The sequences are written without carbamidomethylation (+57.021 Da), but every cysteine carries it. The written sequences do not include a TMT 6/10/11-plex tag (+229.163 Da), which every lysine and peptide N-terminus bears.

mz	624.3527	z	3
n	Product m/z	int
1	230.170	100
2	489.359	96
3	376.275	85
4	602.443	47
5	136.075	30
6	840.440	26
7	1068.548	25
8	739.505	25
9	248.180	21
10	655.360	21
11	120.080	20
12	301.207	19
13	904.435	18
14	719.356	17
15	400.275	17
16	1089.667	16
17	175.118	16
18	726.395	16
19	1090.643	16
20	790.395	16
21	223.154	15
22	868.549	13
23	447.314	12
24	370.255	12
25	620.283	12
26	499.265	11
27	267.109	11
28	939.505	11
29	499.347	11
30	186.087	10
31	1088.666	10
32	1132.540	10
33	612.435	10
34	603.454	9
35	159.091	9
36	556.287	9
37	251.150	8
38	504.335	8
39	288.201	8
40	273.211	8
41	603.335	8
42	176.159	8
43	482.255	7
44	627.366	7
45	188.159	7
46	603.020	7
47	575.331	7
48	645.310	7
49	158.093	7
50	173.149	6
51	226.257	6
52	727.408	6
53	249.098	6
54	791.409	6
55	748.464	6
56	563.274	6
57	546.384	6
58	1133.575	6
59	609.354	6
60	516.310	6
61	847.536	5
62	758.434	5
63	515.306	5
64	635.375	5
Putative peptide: M(+15.99)ADGVANVEHILK (99%)
Mods: oxidation on M1
Explained intensity: 56%
Backbone bonds with an ion: 10 of 12
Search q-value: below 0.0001
Protein's organism: Homo sapiens
Precursor neutral mass: 1870.036 Da
Order not shown by the fragments: M1-D3
Assigned peaks: tag ion at 230.170; y(2)+ at 489.359; y(1)+ at 376.275; y(3)+ at 602.443; b(7)-CH4SO+ at 840.440; b(9)-CH4SO+ at 1068.548; y(4)+ at 739.505; b(5)-CH4SO+ at 655.360; b(7)+ at 904.435; b(5)+ at 719.356; b(6)-CH4SO+ at 726.395; b(6)+ at 790.395; y(5)+ at 868.549; y(4)++ at 370.255; b(4)+ at 620.283; b(8)-CH4SO+ at 939.505; b(9)+ at 1132.540; parent-CH4SO+++ at 603.020; b(3)+ at 563.274

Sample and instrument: Material from Homo sapiens was analysed. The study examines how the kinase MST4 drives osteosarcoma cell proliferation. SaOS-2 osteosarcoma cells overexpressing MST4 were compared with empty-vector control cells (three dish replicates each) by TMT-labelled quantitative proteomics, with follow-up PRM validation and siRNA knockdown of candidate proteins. Conditions of this sample: strain: SaOS-2; material: osteosarcoma cells; tmt mix: MST4 overexpression and empty vector control, three replicates each. Proteins were proteolysed with trypsin. Note that the data were acquired on Orbitrap Fusion with HCD fragmentation.